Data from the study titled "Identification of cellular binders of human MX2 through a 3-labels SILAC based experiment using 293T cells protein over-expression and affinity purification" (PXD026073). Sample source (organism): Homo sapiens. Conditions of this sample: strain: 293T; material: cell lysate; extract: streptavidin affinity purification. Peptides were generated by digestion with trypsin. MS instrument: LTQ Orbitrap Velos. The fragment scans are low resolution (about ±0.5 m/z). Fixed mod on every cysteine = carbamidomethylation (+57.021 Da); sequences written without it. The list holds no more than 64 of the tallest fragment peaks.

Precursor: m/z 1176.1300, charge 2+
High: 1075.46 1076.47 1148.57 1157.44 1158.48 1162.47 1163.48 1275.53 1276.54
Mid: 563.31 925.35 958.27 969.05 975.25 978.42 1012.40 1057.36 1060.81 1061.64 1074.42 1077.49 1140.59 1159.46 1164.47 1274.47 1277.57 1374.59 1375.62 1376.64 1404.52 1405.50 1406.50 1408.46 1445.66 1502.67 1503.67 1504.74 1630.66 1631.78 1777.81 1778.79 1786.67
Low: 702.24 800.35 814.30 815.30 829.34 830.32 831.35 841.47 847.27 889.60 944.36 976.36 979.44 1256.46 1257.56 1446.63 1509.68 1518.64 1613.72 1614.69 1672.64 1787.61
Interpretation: LDNASAFQGAVISPHYDSLLVK(+6)
Confidence: favoured
Could also be: none
Annotation: 702.24 -> b7-17, 829.34 -> b8-18, 830.32 -> b8-17, 847.27 -> b8, 958.27 -> b10-17, 975.25 -> b10, 976.36 -> b10 iso1, 1057.36 -> b11-17, 1074.42 -> b11, 1077.49 -> y9, 1256.46 -> b13-18, 1257.56 -> b13-17, 1274.47 -> b13, 1277.57 -> y11, 1376.64 -> y12, 1504.74 -> y14, 1786.67 -> b17, 1787.61 -> b17 iso1